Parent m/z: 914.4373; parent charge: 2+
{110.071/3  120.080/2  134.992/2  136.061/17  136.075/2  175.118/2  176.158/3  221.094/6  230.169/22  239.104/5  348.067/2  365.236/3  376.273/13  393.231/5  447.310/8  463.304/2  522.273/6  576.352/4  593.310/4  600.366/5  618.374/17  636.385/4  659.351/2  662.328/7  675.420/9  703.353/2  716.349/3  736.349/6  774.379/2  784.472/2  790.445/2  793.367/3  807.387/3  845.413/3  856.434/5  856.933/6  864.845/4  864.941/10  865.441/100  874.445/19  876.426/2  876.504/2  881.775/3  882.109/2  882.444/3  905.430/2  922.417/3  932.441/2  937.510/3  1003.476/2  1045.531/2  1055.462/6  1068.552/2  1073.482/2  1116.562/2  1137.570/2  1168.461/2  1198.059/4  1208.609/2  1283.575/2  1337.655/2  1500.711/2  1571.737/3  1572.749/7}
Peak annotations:
  120.08 immonium F
  136.08 immonium Y
  230.17 cleaved tag
  365.24 a(1)
  376.27 y(1)
  393.23 b(1)
  447.31 y(2)
  522.27 b(2)
  576.35 y(3)
  593.31 b(3)
  662.33 b(4)-H3PO4
  675.42 y(4)
  790.45 y(5)
  793.37 b(5)-H3PO4
  865.44 parent-H3PO4++
  905.43 parent-H2O++
  937.51 y(6)
  1055.46 b(7)-H3PO4
  1068.55 y(7)
  1137.57 y(8)-H3PO4
  1208.61 y(9)-H3PO4
  1283.58 b(9)-H3PO4
  1337.66 y(10)-H3PO4
Leading candidate: (tmt)-YEAS(ph)MFDVEAK(tmt)
Confidence: near certain, 99%
Alternatives: none
PTMs: a TMT 6/10/11-plex tag on the N-terminus, phosphorylation on S4 and a TMT 6/10/11-plex tag on K11 | Formula: C73[13C]8H125N14[15N]2O27PS | Precursor mass error: +1.8 ppm | Explained intensity: 55% | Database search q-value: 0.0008 | From protein: Multimeric flavodoxin (WrbA) domain containing protein (CA_C2520, Q97G50) | Position in protein: 179-189 | Taxon: Clostridium acetobutylicum | Measured neutral mass: 1826.860 Da | Residues whose order the peaks leave open: none

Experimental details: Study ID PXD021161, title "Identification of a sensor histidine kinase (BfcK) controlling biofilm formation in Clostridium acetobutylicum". The sample was prepared from Clostridium acetobutylicum. Conditions of this sample: medium: P2 fermentation medium. Protease: trypsin. Acquired on Q Exactive with HCD.